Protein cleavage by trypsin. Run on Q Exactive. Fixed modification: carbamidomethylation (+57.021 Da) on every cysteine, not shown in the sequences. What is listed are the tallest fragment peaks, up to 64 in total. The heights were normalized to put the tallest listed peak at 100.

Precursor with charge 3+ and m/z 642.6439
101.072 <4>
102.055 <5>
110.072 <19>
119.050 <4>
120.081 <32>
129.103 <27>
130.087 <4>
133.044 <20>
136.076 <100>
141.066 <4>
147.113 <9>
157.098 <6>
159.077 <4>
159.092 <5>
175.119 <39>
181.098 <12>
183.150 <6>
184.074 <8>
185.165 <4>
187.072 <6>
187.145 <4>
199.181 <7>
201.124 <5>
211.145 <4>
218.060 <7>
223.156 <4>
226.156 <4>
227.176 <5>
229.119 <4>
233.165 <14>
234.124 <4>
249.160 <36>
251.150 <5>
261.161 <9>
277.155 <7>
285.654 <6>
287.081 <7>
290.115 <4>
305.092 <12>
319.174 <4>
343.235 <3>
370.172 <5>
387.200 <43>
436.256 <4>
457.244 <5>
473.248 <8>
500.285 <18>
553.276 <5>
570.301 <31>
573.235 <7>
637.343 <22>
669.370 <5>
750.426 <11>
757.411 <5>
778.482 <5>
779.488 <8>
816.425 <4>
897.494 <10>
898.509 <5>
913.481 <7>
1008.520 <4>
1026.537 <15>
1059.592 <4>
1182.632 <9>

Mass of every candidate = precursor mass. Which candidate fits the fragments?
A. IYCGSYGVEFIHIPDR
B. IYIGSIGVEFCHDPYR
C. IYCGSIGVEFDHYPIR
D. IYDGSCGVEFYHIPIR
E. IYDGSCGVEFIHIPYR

A = IYCGSYGVEFIHIPDR.

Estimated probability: 99%
Labelled peaks: Imm-E 102.055 | Imm-H 110.072 | Imm-F 120.081 | int(GV-CO) 129.103 | Imm-C(cam) 133.044 | Imm-Y 136.076 | int(GV) 157.098 | y1 175.119 | int(IP-CO) 183.150 | int(VE-CO) 201.124 | int(IP) 211.145 | int(CG) 218.060 | int(IH-CO) 223.156 | int(VE) 229.119 | int(FI-CO) 233.165 | a2 249.160 | int(IH) 251.150 | int(FI) 261.161 | b2 277.155 | int(CGS-H2O) 287.081 | int(CGS) 305.092 | y5(2+) 319.174 | y3-NH3 370.172 | y3 387.200 | y4 500.285 | y5 637.343 | y6 750.426 | y7 897.494 | y8-H2O 1008.520 | y8 1026.537 | y10 1182.632